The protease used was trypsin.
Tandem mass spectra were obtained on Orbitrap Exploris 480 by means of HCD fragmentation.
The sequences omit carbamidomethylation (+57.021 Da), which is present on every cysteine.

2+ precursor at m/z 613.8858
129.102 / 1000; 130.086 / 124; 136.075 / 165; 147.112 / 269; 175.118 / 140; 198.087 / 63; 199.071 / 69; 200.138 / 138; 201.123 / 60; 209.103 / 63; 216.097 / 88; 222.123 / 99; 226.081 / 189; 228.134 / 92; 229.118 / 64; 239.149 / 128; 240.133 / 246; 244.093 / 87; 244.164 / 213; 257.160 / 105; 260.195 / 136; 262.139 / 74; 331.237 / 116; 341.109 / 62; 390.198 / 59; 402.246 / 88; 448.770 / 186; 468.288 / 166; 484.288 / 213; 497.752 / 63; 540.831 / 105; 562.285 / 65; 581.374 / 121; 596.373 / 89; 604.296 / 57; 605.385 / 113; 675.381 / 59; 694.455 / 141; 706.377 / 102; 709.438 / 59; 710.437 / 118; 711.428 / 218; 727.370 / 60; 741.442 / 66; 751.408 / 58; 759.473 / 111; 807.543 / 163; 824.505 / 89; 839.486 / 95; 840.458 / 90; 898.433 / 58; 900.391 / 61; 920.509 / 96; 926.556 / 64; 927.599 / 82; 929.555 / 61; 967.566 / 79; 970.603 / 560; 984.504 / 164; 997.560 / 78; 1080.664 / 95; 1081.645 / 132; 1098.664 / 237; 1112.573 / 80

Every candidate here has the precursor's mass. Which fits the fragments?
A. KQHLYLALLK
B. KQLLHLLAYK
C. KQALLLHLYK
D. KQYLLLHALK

Choice D (KQYLLLHALK). For the b and y ions, the match counts are 9 for A, 6 for B, 6 for C and 15 for D.

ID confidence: 99%
Annotated peaks: 129.102 y1-H2O | 130.086 y1-NH3 | 136.075 immonium Y | 147.112 y1 | 209.103 int HA | 239.149 b2-H2O | 240.133 b2-NH3 | 257.160 b2 | 260.195 y2 | 331.237 y3 | 448.770 b7^2+ | 468.288 y4 | 484.288 b8^2+ | 540.831 b9^2+ | 581.374 y5 | 694.455 y6 | 759.473 b6 | 807.543 y7 | 967.566 b8 | 970.603 y8 | 1081.645 y9-NH3 | 1098.664 y9